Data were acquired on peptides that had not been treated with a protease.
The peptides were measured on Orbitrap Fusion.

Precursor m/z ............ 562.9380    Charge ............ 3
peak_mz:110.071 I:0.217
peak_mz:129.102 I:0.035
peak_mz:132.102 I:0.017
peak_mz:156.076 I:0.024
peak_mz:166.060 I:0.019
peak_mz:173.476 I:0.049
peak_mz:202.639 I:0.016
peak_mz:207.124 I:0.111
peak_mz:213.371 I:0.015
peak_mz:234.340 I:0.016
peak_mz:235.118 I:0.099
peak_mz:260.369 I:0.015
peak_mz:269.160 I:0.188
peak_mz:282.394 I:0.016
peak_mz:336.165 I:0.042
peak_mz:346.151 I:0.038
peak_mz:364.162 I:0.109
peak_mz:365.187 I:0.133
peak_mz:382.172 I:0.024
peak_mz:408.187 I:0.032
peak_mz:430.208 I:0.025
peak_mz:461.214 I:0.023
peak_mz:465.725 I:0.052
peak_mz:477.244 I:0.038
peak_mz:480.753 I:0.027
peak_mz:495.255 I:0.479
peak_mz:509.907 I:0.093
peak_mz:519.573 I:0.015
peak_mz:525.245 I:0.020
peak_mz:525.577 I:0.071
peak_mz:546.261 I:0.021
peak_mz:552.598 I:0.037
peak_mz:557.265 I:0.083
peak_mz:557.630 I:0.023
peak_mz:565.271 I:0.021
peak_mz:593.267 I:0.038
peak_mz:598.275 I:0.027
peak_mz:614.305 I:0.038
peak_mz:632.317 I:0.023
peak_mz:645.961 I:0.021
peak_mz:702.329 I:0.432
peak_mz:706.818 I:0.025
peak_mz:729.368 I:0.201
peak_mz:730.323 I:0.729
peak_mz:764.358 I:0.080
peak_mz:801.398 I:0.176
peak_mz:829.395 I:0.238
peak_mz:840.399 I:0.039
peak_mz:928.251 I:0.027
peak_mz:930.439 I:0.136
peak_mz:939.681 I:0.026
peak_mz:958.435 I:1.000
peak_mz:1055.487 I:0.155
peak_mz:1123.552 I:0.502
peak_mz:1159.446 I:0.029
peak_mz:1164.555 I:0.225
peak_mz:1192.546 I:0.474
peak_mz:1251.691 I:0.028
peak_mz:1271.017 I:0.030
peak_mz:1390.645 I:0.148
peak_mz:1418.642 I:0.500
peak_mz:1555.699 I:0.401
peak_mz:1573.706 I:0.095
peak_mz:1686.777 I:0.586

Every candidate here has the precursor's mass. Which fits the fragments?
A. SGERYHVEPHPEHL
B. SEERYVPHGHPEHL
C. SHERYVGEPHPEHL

The answer is A, SGERYHVEPHPEHL. Match counts for b and y ions: 15 for A, 9 for B and 12 for C.

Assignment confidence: near certain
Peak labels:
| m/z | ion |
|---|---|
| 110.071 | imm H |
| 132.102 | y1+ |
| 207.124 | internal-PH-CO |
| 235.118 | internal-PH |
| 269.160 | y2+ |
| 346.151 | internal-EPH-H2O |
| 364.162 | internal-EPH |
| 365.187 | y6++ |
| 430.208 | b4+ |
| 461.214 | internal-EPHP |
| 477.244 | y4-H2O+ |
| 495.255 | y4+ |
| 557.265 | precursor-NH3+++ |
| 565.271 | a5+ |
| 593.267 | b5+ |
| 598.275 | internal-PHPEH |
| 614.305 | y5-H2O+ |
| 632.317 | y5+ |
| 702.329 | a6+ |
| 729.368 | y6+ |
| 730.323 | b6+ |
| 801.398 | a7+ |
| 829.395 | b7+ |
| 840.399 | y7-H2O+ |
| 930.439 | a8+ |
| 958.435 | b8+ |
| 1055.487 | b9+ |
| 1164.555 | a10+ |
| 1192.546 | b10+ |
| 1390.645 | a12+ |
| 1418.642 | b12+ |
| 1555.699 | b13+ |